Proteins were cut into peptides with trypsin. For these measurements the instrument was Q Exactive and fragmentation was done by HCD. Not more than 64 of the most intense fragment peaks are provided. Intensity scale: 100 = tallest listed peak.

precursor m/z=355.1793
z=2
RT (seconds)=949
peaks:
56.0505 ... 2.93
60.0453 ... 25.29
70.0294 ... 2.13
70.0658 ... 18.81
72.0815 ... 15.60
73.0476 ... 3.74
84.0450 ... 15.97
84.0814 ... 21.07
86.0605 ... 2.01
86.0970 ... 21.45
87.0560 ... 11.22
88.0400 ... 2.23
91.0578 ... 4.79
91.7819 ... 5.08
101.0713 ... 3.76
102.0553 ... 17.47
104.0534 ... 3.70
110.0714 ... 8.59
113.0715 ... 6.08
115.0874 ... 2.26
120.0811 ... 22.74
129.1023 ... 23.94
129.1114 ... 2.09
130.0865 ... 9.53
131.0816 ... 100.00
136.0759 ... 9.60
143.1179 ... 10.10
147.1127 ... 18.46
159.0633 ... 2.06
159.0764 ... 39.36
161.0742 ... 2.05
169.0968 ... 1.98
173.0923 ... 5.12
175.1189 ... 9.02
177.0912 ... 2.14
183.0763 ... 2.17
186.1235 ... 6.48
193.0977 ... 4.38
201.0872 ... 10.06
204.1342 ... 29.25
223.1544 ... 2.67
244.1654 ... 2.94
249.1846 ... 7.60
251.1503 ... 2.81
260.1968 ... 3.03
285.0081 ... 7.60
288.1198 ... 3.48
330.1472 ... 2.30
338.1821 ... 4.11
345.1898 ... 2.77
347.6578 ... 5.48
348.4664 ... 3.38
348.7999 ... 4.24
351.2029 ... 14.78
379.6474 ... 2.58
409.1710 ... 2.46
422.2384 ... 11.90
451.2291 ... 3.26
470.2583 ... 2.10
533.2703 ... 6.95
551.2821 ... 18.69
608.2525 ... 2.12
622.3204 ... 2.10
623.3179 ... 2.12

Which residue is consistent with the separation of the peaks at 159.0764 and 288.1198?
The gap is 129.0434, which matches glutamate (E), residue mass 129.0426.

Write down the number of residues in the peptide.
7 residues.

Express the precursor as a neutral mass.
It is 708.344 Da, since (m/z − 1.00728) × 2 gives that value.

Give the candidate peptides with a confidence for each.
SAEAFGK
Confidence in the match: 99%

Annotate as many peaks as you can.
60.0453	a1
84.0450	immonium E-H2O
84.0814	immonium K-NH3
102.0553	immonium E
120.0811	immonium F
129.1023	y1-H2O
130.0865	y1-NH3
131.0816	a2
147.1127	y1
159.0764	b2
173.0923	internal-AE-CO
183.0763	internal-AE-H2O
186.1235	y2-H2O
201.0872	internal-AE
204.1342	y2
288.1198	b3
351.2029	y3
422.2384	y4
533.2703	y5-H2O
551.2821	y5
622.3204	y6

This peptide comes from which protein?
Transcription intermediary factor 1-beta (Trim28, Q62318), residues 402 to 408.

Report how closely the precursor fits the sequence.
theoretical_mz=355.1794; error=-0.3 ppm.

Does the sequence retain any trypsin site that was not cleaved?
Count: 0.